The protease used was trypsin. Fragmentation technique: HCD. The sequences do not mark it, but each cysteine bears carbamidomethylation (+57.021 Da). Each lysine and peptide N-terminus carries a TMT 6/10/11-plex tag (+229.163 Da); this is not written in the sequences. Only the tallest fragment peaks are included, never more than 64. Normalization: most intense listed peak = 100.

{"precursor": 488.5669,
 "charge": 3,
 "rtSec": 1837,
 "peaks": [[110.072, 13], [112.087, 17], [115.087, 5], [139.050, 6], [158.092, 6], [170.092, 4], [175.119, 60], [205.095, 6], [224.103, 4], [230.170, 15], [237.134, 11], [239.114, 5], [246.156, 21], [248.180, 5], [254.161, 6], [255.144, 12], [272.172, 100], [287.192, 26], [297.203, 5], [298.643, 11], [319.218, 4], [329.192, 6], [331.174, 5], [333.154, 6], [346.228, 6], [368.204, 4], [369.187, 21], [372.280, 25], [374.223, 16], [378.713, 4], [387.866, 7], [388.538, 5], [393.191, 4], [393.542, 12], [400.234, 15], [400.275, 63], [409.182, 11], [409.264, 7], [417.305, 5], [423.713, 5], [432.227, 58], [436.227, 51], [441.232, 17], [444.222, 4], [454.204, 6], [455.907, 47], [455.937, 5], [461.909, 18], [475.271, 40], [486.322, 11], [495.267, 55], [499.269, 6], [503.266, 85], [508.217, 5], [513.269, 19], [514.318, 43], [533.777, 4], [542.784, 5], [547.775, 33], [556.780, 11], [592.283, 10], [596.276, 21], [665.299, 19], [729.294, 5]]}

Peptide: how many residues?
11 residues long.

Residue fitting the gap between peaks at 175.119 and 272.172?
Gap: 97.053 | Match: proline (P) | Residue mass: 97.053

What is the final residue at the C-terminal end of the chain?
Arginine, symbol R.

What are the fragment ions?
175.119 y1 +R
272.172 y2 +P
287.192 b1 +G
374.223 b2 +S
503.266 b3 +E
378.713 b5^2+ +PR
436.227 b6^2+ +D
513.269 b8^2+ +PG
158.092 y1-NH3
254.161 y2-H2O
255.144 y2-NH3
495.267 y5-H3PO4
432.227 y8-H3PO4^2+
547.775 b9-H3PO4^2+
346.228 a2
475.271 a3
455.907 prec-H3PO4^3+
369.187 PRD internal
112.087 R-NH3 immonium
230.170 intact tag

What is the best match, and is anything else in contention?
* GSEPRDPGS(ph)PR (0.99)

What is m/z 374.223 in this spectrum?
The annotation at m/z 374.223 is b2, which stands for the first 2 residues (GS), charge 1+.

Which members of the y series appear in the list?
y1 and y2.

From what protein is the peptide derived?
Arf-GAP with GTPase, ANK repeat and PH domain-containing protein 2 (Agap2, Q3UHD9), residues 46 to 56.